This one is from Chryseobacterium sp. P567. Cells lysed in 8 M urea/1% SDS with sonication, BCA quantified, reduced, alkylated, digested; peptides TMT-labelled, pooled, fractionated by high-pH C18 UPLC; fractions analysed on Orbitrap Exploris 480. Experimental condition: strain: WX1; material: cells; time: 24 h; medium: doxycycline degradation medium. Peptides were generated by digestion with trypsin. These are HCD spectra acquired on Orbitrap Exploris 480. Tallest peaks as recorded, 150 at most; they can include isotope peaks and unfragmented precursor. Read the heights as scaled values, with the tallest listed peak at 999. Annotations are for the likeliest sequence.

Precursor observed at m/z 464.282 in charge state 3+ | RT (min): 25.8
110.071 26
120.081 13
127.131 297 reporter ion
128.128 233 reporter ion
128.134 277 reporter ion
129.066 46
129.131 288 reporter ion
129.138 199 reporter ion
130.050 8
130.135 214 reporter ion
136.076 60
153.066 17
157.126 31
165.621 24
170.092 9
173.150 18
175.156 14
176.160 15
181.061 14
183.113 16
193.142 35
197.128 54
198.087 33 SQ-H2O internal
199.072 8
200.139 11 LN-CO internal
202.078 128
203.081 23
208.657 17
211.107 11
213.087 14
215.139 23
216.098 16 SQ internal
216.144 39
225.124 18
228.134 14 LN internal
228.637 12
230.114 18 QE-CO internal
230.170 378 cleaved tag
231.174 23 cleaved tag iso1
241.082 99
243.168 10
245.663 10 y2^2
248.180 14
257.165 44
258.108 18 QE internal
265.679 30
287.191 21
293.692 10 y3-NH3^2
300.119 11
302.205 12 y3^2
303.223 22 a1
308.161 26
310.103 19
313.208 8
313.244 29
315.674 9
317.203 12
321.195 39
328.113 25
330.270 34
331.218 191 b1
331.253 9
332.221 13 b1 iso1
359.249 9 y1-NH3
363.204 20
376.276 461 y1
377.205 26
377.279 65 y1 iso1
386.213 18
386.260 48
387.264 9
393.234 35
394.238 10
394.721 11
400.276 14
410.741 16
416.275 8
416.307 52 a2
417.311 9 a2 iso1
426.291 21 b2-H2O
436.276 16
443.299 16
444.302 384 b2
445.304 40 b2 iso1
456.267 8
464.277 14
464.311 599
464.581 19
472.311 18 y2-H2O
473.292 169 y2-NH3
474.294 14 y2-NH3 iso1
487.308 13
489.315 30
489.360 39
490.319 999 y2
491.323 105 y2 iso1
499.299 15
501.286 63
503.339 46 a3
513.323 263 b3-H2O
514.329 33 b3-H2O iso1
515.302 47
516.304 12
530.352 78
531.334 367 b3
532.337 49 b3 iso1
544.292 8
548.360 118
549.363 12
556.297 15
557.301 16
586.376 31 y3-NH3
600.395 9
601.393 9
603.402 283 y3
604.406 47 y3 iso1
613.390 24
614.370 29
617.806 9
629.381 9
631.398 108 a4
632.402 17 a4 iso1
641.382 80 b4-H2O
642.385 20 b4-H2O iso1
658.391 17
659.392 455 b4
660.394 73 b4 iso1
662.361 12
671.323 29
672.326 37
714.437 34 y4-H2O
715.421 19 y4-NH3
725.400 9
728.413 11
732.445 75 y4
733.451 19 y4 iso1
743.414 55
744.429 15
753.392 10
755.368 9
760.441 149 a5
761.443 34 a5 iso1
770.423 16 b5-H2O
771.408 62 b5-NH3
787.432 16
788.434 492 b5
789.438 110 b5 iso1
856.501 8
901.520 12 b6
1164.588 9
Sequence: (+229.16)-TLSQELNK(+229.16) (99%)
PTMs: a TMT 6/10/11-plex tag on the N-terminus and a TMT 6/10/11-plex tag on K8 | Calculated monoisotopic mass: 1389.8233 Da | Explained intensity: 73% | Bond coverage: 7 of 7 | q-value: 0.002 | Source protein: Alpha-amlyase (EU348_09385, A0A411DLZ1) | Location: 218-225 | Residues the ladder does not order: none